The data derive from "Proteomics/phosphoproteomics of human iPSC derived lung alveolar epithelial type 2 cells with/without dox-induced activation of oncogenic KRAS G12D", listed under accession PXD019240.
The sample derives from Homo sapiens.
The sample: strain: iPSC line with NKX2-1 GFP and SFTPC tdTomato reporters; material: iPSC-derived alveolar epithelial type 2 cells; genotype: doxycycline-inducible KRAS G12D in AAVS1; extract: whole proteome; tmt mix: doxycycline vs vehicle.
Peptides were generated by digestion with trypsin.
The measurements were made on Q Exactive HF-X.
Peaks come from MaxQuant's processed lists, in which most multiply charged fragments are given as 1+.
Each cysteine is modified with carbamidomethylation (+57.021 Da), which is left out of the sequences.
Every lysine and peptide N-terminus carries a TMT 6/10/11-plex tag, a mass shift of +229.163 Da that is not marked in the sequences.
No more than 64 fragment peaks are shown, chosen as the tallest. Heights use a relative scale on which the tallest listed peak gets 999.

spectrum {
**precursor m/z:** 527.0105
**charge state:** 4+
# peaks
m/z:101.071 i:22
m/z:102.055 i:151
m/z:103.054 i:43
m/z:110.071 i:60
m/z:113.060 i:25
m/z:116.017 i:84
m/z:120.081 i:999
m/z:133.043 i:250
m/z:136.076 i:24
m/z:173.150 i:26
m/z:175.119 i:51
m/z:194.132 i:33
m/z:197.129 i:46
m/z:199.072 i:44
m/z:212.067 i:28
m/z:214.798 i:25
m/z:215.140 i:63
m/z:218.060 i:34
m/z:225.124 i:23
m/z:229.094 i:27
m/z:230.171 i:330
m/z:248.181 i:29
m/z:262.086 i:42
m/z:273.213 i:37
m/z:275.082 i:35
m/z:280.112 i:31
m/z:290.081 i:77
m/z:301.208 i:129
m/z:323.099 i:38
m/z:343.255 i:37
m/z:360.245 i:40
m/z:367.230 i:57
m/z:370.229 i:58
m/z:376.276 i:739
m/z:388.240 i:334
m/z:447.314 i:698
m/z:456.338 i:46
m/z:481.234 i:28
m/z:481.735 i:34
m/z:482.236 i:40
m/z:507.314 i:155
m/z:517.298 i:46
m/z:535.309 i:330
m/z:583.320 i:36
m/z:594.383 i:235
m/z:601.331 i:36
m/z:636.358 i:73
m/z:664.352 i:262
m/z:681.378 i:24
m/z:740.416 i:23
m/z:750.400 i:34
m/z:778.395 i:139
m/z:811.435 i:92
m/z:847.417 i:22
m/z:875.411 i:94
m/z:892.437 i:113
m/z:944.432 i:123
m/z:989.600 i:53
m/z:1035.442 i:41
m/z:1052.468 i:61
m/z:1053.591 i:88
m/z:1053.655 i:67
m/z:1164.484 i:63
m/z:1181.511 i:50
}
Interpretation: ASFENNCEIGCFAK
Estimated confidence: 99%
PTMs: only the fixed ones; Calculated mass: 2104.0123 Da; Mass error: +0.3 ppm; Share of listed intensity explained: 80%; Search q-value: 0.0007; Protein: Eukaryotic translation initiation factor 6 (EIF6, P56537); Taxon: Homo sapiens; Neutral mass: 2104.013 Da
Fragment matches: 102.06 = imm. E, 120.08 = imm. F, 133.04 = imm. C(cam), 218.06 = GC internal, 229.09 = NN internal, 230.17 = tag ion, 262.09 = CE-CO internal, 273.21 = a1, 275.08 = NC internal, 290.08 = CE internal, 301.21 = b1, 360.25 = a2, 370.23 = b2-H2O, 376.28 = y1, 388.24 = b2, 447.31 = y2, 507.31 = a3, 517.30 = b3-H2O, 535.31 = b3, 594.38 = y3, 636.36 = a4, 664.35 = b4, 750.40 = a5, 778.40 = b5, 811.44 = y5, 875.41 = b6-NH3, 892.44 = b6, 1035.44 = b7-NH3, 1052.47 = b7, 1164.48 = b8-NH3, 1181.51 = b8